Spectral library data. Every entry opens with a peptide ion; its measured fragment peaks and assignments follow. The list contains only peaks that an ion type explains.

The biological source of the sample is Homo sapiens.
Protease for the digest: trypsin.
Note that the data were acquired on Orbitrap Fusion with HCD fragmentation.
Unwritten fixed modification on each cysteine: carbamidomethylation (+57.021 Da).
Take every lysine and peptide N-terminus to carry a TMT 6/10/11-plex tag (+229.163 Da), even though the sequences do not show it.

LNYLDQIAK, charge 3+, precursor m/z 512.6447
136.075;430 <imm Y>
229.120;53 <int(LD)>
230.170;471 <tag ion>
244.093;92 <int(DQ)>
315.259;95 <a1>
343.254;274 <b1>
376.275;557 <y1>
447.312;999 <y2>
457.297;536 <b2>
560.395;181 <y3>
592.364;272 <a3>
620.361;599 <b3>
671.427;75 <y4-NH3>
733.448;127 <b4>
848.471;307 <b5>
948.538;57 <a6>
976.537;85 <b6>
Chance of being right: 99%